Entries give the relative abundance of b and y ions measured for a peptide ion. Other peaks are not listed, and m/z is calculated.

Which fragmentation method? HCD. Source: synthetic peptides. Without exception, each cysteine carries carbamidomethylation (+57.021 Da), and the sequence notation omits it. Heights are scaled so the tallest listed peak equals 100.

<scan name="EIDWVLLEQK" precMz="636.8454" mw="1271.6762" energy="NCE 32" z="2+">
<moz>147.113 243.134 275.171 358.161 404.214 458.269 517.298 544.240 630.382 643.309 729.451 756.393 915.530 1030.557 1143.641</moz>
<I>11.0 18.0 31.0 16.0 29.0 2.0 52.0 7.0 100.0 6.0 68.0 5.0 22.0 52.0 1.0</I>
<annotation>"y1" "b2" "y2" "b3" "y3" "y7^2+" "y4" "b4" "y5" "b5" "y6" "b6" "y7" "y8" "y9"</annotation>
</scan>

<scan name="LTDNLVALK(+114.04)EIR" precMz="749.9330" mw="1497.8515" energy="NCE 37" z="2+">
<moz>175.119 215.139 288.203 330.166 417.246 444.209 557.293 656.361 659.383 772.468 843.505 942.573 1055.657 1169.700 1284.727 1385.775</moz>
<I>17.0 14.0 18.0 4.0 8.0 18.0 10.0 1.0 17.0 26.0 100.0 83.0 18.0 12.0 18.0 4.0</I>
<annotation>"y1" "b2" "y2" "b3" "y3" "b4" "b5" "b6" "y4" "y5" "y6" "y7" "y8" "y9" "y10" "y11"</annotation>
</scan>

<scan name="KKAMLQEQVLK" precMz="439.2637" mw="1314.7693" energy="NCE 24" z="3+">
<moz>129.102 147.113 244.166 257.197 260.197 286.683 350.712 359.265 372.716 415.234 459.275 479.263 487.324 528.797 530.297 572.359 585.339 594.344 616.366 700.417 744.425 857.509 1056.587</moz>
<I>50.0 43.1 5.2 3.4 27.6 13.8 6.9 15.5 8.6 12.1 8.6 8.6 20.7 13.8 8.6 13.8 5.2 24.1 100.0 5.2 37.9 5.2 3.4</I>
<annotation>"b2^2+" "y1" "y4^2+" "b2" "y2" "b5^2+" "b6^2+" "y3" "y6^2+" "b7^2+" "b4" "b8^2+" "y4" "b9^2+" "y9^2+" "b5" "b10^2+" "y10^2+" "y5" "b6" "y6" "y7" "b9"</annotation>
</scan>